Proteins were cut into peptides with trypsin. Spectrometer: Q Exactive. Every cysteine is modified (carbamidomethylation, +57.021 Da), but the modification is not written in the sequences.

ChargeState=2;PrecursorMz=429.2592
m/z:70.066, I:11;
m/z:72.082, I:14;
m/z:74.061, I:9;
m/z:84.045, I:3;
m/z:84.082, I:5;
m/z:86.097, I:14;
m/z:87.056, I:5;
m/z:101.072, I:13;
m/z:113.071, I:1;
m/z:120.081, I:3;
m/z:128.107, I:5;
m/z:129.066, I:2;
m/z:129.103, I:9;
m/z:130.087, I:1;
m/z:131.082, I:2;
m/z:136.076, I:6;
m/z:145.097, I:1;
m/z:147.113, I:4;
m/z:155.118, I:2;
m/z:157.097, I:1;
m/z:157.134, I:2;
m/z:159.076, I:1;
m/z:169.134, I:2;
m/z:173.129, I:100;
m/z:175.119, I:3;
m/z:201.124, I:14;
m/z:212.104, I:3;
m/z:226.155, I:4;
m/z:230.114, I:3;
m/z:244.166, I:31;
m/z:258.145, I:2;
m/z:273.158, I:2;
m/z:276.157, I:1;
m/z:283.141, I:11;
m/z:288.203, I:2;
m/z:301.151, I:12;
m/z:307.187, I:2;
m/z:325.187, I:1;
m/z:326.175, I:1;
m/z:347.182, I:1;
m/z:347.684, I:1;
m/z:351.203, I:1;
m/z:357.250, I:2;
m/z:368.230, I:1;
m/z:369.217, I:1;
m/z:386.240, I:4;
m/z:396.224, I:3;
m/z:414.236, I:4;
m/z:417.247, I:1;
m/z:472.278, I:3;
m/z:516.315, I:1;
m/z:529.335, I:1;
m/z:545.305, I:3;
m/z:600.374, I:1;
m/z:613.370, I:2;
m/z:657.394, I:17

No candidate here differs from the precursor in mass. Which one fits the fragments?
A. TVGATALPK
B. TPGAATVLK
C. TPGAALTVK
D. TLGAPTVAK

Candidate A.

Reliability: 0.99
Fragment assignments: 70.066 [immonium P], 72.082 [immonium V], 74.061 [a1+], 84.082 [immonium K-NH3], 86.097 [immonium L/I], 101.072 [GA-CO internal], 129.066 [GA internal], 129.103 [y1-H2O+], 130.087 [y1-NH3+], 147.113 [y1+], 157.097 [VG internal], 173.129 [a2+], 201.124 [b2+], 212.104 [GAT-H2O internal], 226.155 [y2-H2O+], 230.114 [GAT internal], 244.166 [y2+], 258.145 [b3+], 301.151 [GATA internal], 357.250 [y3+], 529.335 [y5+], 600.374 [y6+], 657.394 [y7+]